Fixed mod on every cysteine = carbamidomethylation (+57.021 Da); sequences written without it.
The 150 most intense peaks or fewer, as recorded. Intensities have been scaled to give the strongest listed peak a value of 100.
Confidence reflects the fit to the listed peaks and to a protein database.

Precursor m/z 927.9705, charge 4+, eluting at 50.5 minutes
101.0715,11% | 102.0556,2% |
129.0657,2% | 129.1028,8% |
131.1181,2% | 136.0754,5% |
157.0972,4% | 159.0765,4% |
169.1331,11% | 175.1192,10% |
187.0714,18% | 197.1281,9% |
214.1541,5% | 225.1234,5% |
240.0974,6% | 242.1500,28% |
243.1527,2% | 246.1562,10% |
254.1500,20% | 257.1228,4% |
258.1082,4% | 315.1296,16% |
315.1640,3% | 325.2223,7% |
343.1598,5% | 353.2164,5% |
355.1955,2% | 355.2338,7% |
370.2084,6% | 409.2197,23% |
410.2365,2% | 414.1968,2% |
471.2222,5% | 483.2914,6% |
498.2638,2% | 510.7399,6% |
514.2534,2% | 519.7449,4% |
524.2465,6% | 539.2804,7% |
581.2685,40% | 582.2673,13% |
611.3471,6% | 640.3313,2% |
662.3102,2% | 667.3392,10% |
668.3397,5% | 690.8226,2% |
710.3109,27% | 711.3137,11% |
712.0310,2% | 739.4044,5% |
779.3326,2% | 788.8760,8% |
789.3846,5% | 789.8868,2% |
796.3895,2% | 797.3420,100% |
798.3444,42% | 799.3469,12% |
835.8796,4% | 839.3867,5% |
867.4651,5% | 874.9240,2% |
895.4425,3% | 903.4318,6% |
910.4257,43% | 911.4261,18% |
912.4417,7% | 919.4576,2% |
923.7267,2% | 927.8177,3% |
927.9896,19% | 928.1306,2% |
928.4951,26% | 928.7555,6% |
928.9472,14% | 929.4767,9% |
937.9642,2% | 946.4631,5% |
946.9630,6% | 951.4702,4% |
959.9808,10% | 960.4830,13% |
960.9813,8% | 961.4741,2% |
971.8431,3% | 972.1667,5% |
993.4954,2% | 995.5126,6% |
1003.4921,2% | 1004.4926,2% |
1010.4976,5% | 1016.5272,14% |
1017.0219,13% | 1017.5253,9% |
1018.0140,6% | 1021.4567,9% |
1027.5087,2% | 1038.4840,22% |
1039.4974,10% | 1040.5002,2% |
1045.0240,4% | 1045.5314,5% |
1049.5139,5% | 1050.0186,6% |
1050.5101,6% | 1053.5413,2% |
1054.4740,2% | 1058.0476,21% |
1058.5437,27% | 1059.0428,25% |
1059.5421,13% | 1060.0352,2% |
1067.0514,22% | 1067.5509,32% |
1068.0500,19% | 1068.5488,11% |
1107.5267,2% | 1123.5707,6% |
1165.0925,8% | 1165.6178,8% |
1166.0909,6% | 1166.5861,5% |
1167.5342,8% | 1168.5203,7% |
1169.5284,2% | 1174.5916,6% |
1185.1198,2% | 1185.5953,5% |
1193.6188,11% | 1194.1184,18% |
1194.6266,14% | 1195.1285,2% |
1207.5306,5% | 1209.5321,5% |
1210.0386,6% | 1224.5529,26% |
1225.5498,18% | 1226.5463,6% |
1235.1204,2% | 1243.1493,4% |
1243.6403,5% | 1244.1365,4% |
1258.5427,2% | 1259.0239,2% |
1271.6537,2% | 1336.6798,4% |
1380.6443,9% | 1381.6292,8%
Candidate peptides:
- IQLQQQQQQSCQHLGLLTPVGVGEQLSEGDYAR | secure
PTMs: only the fixed ones
Formula: C157H254N48O54S
Theoretical neutral mass: 3707.8326 Da
Precursor mass error: +5.5 ppm
Backbone bonds with an ion: 26 of 32
Protein match: Ankyrin repeat domain-containing protein 17 (ANKRD17, O75179)
Position in protein: 896-928
Precursor neutral mass: 3707.853 Da
Order taken from the database: I1-Q2, S10-L14, P19-V20
Assignments:
* 175.1192 = y1
* 246.1562 = y2
* 409.2197 = y3
* 524.2465 = y4
* 581.2685 = y5
* 710.3109 = y6
* 797.3420 = y7
* 910.4257 = y8
* 1038.4840 = y9
* 519.7449 = y9 2+
* 1167.5342 = y10
* 1224.5529 = y11
* 662.3102 = y12 2+
* 1380.6443 = y13
* 690.8226 = y13 2+
* 788.8760 = y15 2+
* 242.1500 = b2
* 355.2338 = b3
* 483.2914 = b4
* 611.3471 = b5
* 739.4044 = b6
* 867.4651 = b7
* 995.5126 = b8
* 1123.5707 = b9
* 874.9240 = b14 2+
* 903.4318 = b15 2+
* 959.9808 = b16 2+
* 1016.5272 = b17 2+
* 1067.0514 = b18 2+
* 1165.0925 = b20 2+
* 1193.6188 = b21 2+
* 1243.1493 = b22 2+
* 1271.6537 = b23 2+
* 779.3326 = y7-H2O
* 1021.4567 = y9-NH3
* 510.7399 = y9-H2O 2+
* 1207.5306 = y11-NH3
* 225.1234 = b2-NH3
* 951.4702 = b16-NH3 2+
* 1058.0476 = b18-H2O 2+
* 1185.1198 = b21-NH3 2+
* 214.1541 = a2
* 129.1028 = int. VG-CO
* 157.0972 = int. VG
* 159.0765 = int. GE-CO
* 169.1331 = int. PV-CO
* 187.0714 = int. GE
* 197.1281 = int. PV
* 240.0974 = int. EQ-H2O
* 254.1500 = int. PVG
* 257.1228 = int. QQ
* 258.1082 = int. EQ
* 315.1296 = int. GEQ
* 343.1598 = int. GVGE
* 353.2164 = int. PVGV
* 355.1955 = int. TPVG
* 370.2084 = int. QLQ
* 410.2365 = int. PVGVG
* 414.1968 = int. VGEQ
* 498.2638 = int. QLQQ
* 539.2804 = int. PVGVGE
* 101.0715 = imm Q
* 102.0556 = imm E
* 136.0754 = imm Y
* 243.1527 = b2 M+1
* 582.2673 = y5 M+1
* 711.3137 = y6 M+1
* 789.3846 = y15 2+ M+1
* 789.8868 = y15 2+ M+2
* 798.3444 = y7 M+1
* 799.3469 = y7 M+2
* 911.4261 = y8 M+1
* 960.4830 = b16 2+ M+1
* 960.9813 = b16 2+ M+2
* 1017.0219 = b17 2+ M+1
* 1017.5253 = b17 2+ M+2
* 1058.5437 = b18-H2O 2+ M+1
* 1059.0428 = b18-H2O 2+ M+2
* 1059.5421 = b18-H2O 2+ M+3
* 1067.5509 = b18 2+ M+1
* 1068.0500 = b18 2+ M+2
* 1068.5488 = b18 2+ M+3
* 1194.1184 = b21 2+ M+1
* 1194.6266 = b21 2+ M+2
* 1195.1285 = b21 2+ M+3
* 1225.5498 = y11 M+1
* 1226.5463 = y11 M+2
* 1243.6403 = b22 2+ M+1
* 1244.1365 = b22 2+ M+2

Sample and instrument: Taxonomy: Homo sapiens. Experimental condition: strain: HEK293T; medium: DMEM with 10% fetal calf serum and 2 mM glutamine; method: Q Exactive, HCD, label-free. Proteins were cut into peptides with trypsin. Ions fragmented via HCD.